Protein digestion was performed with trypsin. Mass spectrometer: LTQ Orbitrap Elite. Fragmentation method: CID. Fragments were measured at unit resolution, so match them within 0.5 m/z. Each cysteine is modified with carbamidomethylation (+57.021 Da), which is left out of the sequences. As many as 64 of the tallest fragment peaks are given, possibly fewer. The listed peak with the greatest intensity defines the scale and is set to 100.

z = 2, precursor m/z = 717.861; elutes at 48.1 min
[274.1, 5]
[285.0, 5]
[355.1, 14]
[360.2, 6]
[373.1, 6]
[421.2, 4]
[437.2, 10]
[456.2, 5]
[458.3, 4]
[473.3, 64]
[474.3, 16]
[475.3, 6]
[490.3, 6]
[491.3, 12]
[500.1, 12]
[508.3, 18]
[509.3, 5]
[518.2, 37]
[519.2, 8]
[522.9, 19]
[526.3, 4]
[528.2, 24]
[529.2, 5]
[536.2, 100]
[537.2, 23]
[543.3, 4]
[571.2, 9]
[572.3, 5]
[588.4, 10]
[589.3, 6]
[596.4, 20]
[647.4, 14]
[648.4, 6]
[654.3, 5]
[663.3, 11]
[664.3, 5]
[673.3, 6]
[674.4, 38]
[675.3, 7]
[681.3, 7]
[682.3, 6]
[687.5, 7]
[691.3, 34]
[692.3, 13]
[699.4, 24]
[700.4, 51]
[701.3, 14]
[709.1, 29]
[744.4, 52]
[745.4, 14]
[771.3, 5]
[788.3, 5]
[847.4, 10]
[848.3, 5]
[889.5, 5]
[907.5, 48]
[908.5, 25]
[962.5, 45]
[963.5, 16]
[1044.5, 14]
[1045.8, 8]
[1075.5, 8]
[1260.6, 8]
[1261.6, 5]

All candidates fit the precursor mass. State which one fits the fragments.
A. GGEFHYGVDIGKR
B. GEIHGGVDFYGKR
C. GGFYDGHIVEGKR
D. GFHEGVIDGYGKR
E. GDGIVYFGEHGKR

The answer is A.

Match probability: 0.99
Peak annotations: 360.2 y3, 373.1 b4-H2O, 456.2 y4-NH3, 473.3 y4, 474.3 y4 iso1, 500.1 a5, 522.9 y9 2+, 528.2 b5, 529.2 b5 iso1, 571.2 y5-NH3, 588.4 y5, 596.4 y10 2+, 663.3 a6, 673.3 b6-H2O, 687.5 y6, 691.3 b6, 692.3 b6 iso1, 709.1 parent-H2O 2+, 744.4 y7, 745.4 y7 iso1, 847.4 b8, 848.3 b8 iso1, 889.5 y8-H2O, 907.5 y8, 908.5 y8 iso1, 962.5 b9, 963.5 b9 iso1, 1044.5 y9, 1075.5 b10, 1260.6 b12, 1261.6 b12 iso1